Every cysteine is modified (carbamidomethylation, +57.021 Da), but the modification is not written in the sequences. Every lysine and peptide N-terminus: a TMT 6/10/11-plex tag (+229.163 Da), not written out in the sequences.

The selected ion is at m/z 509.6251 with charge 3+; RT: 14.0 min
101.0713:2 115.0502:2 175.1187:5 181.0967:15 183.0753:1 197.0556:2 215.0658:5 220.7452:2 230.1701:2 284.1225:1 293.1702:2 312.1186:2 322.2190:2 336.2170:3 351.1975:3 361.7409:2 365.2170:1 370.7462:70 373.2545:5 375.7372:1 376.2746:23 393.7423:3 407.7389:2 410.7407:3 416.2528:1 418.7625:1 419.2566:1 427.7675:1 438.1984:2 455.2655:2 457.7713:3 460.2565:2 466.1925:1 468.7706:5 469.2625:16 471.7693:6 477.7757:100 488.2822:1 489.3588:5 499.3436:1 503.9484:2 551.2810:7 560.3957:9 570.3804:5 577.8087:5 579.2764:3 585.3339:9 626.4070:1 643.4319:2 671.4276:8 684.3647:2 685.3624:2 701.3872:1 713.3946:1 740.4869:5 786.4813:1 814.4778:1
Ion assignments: y1 (175.1187), y3 (373.2545), y4 (488.2822), y5 (585.3339), y5^2 (293.1702), y6 (713.3946), b5 (701.3872), b5^2 (351.1975), b6 (814.4778), b6^2 (407.7389), b7^2 (471.7693), b9^2 (577.8087), b5-NH3 (684.3647), a6 (786.4813), p-NH3^3 (503.9484), imm Q (101.0713), cleaved tag (230.1701)
Ranking:
#1 RGGSNIQPDVVR: 90%
PTMs: only the fixed ones
Elemental formula: C61[13C]4H112N21[15N]O20
Theoretical neutral mass: 1525.8528 Da
Bond coverage: 6 of 11
Precursor neutral mass: 1525.853 Da

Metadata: Sample origin: Oceanidesulfovibrio marinus. The sample: run type: fraction series; strain: CS1; material: cells. For digestion, trypsin was used. The mass spectrometer used was Q Exactive Plus, with HCD as the fragmentation method.